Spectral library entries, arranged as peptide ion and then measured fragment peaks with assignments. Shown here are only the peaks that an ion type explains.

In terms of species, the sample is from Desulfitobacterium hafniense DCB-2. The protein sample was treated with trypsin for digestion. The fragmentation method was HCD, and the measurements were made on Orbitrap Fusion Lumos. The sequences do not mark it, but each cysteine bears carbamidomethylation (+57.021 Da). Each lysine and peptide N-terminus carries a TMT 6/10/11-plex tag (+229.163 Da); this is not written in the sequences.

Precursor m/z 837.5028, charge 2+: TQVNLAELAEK
230.17 (100) tag ion
672.39 (53) b4
985.56 (49) b7
459.28 (43) b2
376.28 (39) y1
889.53 (30) y6
785.48 (29) b5
331.22 (28) b1
856.51 (28) b6
689.44 (28) y4
558.35 (27) b3
576.36 (22) y3
1098.64 (21) b8
505.32 (21) y2
1116.65 (20) y8
530.35 (19) a3
1002.61 (17) y7
818.49 (16) y5
1169.68 (16) b9
1215.72 (12) y9
757.48 (11) a5
303.23 (11) a1
431.29 (10) a2
828.99 (10) parent-17^2
1298.72 (10) b10
1343.78 (10) y10
957.56 (10) a7
828.50 (8) parent-18^2
441.27 (6) b2-18
644.40 (6) a4
800.48 (5) y5-18
314.17 (5) int. LAE
1099.63 (5) y8-17
428.22 (5) int. NLAE
968.53 (4) b7-17
1070.65 (4) a8
228.14 (4) int. QV
200.14 (4) int. QV-28
Confidence: confident, 99%

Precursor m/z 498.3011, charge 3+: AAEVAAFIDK
491.31 (100) y2
671.40 (93) b5
600.36 (77) b4
120.08 (73) imm. F
501.29 (72) b3
742.44 (69) b6
376.28 (60) y1
604.39 (45) y3
230.17 (25) tag ion
751.46 (14) y4
233.17 (13) int. FI-28
372.25 (11) b2
473.30 (10) a3
889.50 (10) b7
572.37 (9) a4
301.21 (8) b1
714.44 (7) a6
643.40 (6) a5
191.12 (5) int. AF-28
822.50 (5) y5
861.51 (3) a7
273.21 (2) a1
344.25 (2) a2
219.11 (2) int. AF
582.35 (2) b4-18
261.16 (1) int. FI
653.39 (1) b5-18
229.12 (1) int. EV
201.12 (1) int. EV-28
Confidence: confident, 99%

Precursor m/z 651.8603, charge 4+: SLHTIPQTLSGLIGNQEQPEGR
781.49 (100) b5
458.24 (69) y4
110.07 (63) imm. H
230.17 (57) tag ion
668.40 (50) b4
232.14 (39) y2
309.16 (39) int. PQT-18
1014.47 (35) y9
763.47 (30) b5-18
715.35 (29) y6
327.17 (28) int. PQT
586.30 (26) y5
682.90 (25) b11^2
545.32 (23) b8-18^2
175.12 (23) y1
430.29 (23) b2
567.35 (22) b3
753.49 (21) a5
226.12 (21) int. PQ
673.89 (20) b11-18^2
997.44 (20) y9-17
503.80 (15) b7^2
584.31 (15) int. PQTLSG
826.38 (15) y7-17
554.33 (14) b8^2
227.10 (13) int. PE
334.70 (11) b4^2
102.06 (11) imm. E
Confidence: confident, 99%

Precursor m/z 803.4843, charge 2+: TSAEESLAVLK
1018.53 (100) b8
230.17 (94) tag ion
834.41 (70) b6
376.28 (64) y1
947.50 (59) b7
489.36 (49) y2
747.38 (49) b5
1117.60 (42) b9
618.33 (41) b4
659.47 (31) y4
588.43 (30) y3
331.22 (25) b1
418.25 (23) b2
489.29 (23) b3
859.59 (20) y6
919.50 (20) a7
816.40 (19) b6-18
929.49 (19) b7-18
590.34 (16) a4
719.38 (15) a5
303.23 (15) a1
1230.69 (14) b10
988.63 (14) y7
806.42 (14) a6
461.30 (13) a3
1275.75 (12) y10
772.56 (11) y5
794.48 (10) parent-18^2
390.26 (8) a2
1000.52 (8) b8-18
1188.71 (7) y9
990.54 (7) a8
1117.68 (6) y8
1089.61 (6) a9
1099.59 (4) b9-18
400.24 (4) b2-18
417.17 (3) int. SAEE
272.16 (3) int. SLA
471.28 (3) b3-18
259.09 (3) int. EE
401.21 (3) int. ESLA
Confidence: confident, 99%